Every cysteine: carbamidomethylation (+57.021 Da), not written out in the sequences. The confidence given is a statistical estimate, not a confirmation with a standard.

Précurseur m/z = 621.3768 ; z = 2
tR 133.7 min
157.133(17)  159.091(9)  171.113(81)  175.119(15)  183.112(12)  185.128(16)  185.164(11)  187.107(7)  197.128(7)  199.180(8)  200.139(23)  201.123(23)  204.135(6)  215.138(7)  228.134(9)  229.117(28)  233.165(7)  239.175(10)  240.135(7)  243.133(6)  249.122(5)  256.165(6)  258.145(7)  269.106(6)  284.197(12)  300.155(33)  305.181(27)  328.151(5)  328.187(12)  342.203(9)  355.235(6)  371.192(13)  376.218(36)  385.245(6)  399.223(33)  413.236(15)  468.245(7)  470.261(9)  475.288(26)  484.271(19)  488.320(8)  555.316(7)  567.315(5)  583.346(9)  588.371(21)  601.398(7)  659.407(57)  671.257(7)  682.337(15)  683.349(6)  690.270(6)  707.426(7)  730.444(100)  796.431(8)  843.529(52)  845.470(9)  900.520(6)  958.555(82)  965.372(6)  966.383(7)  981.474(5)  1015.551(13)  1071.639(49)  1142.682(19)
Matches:
#1 VALDLAALVAGTK (prob. 99%)
Modified residues: none
Molecular formula: C56H100N14O17
Monoisotopic mass: 1240.7391 Da
Precursor mass error: -0.0 ppm
Matched intensity: 70%
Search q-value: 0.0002
Taxon: Aquifex aeolicus
Stretches of unproven order: G11-K13
Marked peaks: 305.181 -> y3 | 376.218 -> y4 | 475.288 -> y5 | 588.371 -> y6 | 659.407 -> y7 | 730.444 -> y8 | 843.529 -> y9 | 958.555 -> y10 | 1071.639 -> y11 | 1142.682 -> y12 | 171.113 -> b2 | 284.197 -> b3 | 399.223 -> b4 | 583.346 -> b6 | 157.133 -> int(AL-CO) | 185.128 -> int(AL) | 201.123 -> int(LD-CO) | 228.134 -> int(VAG) | 229.117 -> int(LD) | 256.165 -> int(LAA) | 300.155 -> int(ALD) | 342.203 -> int(LDL) | 355.235 -> int(AALV) | 371.192 -> int(DLAA) | 413.236 -> int(ALDL)

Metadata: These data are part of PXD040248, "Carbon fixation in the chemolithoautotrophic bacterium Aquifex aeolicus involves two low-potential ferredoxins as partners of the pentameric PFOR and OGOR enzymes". The sample derives from Aquifex aeolicus. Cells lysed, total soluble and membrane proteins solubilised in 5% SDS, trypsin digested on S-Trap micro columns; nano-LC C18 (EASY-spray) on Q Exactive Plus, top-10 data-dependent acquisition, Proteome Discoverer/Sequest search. Recorded for this sample: strain: VF5; material: cells; medium: SME mineral medium with thiosulfate under H2/CO2; time: late exponential phase; extract: total protein extract (5% SDS), S-Trap digestion. Digested with trypsin. The fragmentation method was HCD.